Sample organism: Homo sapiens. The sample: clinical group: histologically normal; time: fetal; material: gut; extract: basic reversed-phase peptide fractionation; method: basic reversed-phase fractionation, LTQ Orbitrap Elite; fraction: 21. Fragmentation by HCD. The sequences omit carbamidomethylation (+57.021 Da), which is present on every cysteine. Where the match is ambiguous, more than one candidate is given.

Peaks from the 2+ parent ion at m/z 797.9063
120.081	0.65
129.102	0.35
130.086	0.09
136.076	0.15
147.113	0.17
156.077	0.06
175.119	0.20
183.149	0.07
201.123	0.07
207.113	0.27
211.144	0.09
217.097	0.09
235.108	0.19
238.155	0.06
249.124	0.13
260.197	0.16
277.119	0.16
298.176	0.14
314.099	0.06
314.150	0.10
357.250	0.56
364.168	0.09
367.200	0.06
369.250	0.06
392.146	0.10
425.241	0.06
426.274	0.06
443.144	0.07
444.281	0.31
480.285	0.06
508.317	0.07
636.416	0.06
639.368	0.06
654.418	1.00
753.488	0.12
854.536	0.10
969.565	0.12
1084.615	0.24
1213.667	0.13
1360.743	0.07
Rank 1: FSFEDDTVPLSPLK
Estimated confidence: very high
Formula: C74H111N15O24 | Calculated monoisotopic mass: 1593.7926 Da | Precursor mass error: +3.4 ppm | Share of listed intensity explained: 78% | Bonds covered: 9 of 13 | From protein: Gamma-adducin (ADD3, Q9UEY8) | Protein positions: 413-426 | Taxon: Homo sapiens | Neutral mass: 1593.798 Da
Peak assignments:
120.081	imm(F)
129.102	y_1-H2O+
130.086	y_1-NH3+
147.113	y_1+
183.149	int(PL-CO)
201.123	int(TV)
207.113	a_2+
211.144	int(PL)
217.097	b_2-H2O+
235.108	b_2+
249.124	int(FE-CO)
260.197	y_2+
277.119	int(FE)
298.176	int(TVP)
357.250	y_3+
364.168	b_3-H2O+
392.146	int(FED)
426.274	y_4-H2O+
444.281	y_4+
508.317	int(PLSPL)
654.418	y_6+
753.488	y_7+
854.536	y_8+
969.565	y_9+